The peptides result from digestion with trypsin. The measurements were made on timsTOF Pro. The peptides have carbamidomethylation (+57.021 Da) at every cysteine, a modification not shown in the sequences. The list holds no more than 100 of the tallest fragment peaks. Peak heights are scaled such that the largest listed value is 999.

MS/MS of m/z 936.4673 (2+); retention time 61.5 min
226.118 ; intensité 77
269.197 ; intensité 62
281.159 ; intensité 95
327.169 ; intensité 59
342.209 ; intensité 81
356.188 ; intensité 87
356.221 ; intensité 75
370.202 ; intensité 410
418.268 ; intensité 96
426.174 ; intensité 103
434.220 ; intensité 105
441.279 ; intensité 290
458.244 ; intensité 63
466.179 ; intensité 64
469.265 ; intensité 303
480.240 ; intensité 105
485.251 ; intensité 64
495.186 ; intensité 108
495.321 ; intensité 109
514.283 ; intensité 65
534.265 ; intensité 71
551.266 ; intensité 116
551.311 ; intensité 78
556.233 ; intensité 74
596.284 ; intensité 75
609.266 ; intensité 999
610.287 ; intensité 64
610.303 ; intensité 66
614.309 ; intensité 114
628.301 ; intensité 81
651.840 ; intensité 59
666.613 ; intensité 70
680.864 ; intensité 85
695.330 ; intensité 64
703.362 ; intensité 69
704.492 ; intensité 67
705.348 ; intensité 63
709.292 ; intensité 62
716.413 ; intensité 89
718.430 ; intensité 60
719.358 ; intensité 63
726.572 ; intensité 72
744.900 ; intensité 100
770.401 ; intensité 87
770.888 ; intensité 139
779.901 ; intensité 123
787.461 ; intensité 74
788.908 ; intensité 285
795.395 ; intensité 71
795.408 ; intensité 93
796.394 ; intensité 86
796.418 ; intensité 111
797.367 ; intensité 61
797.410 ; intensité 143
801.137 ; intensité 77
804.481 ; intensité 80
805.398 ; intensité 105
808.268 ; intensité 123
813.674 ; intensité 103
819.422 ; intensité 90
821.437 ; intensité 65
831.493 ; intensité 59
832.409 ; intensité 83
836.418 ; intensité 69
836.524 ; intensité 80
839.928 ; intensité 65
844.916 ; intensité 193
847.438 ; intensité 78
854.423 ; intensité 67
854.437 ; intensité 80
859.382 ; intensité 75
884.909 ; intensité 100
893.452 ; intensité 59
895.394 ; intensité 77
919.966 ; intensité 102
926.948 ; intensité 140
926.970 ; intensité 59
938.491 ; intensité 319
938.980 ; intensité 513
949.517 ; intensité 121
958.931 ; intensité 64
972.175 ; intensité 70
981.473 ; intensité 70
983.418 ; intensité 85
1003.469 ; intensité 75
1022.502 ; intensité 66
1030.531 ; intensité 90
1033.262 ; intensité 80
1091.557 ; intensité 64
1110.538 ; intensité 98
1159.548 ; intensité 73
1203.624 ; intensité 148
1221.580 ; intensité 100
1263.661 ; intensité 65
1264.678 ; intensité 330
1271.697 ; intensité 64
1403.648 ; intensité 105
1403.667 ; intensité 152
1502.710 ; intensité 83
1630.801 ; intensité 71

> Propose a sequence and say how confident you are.
- LQGAVPFVHTNVPQSMF (confident, 99%)

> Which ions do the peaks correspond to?
281.159 is b3-18, 342.209 is a4, 356.188 is int QGAV, 370.202 is b4, 441.279 is a5, 469.265 is b5, 495.186 is y4-17, 609.266 is y5, 680.864 is b13^2+, 744.900 is b14^2+, 779.901 is b15-17^2+, 844.916 is b16-18^2+, 949.517 is b9, 1159.548 is y10, 1263.661 is b12, 1403.667 is y12, 1502.710 is y13, 1630.801 is y15

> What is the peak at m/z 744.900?
Peak m/z 744.900 -> b14^2+: the first 14 residues (LQGAVPFVHTNVPQ), charge 2+.

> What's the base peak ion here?
The annotation at m/z 609.266 is y5, which stands for the last 5 residues (PQSMF), charge 1+.

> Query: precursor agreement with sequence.
Against the calculated m/z of 936.4773, the error is -10.6 ppm.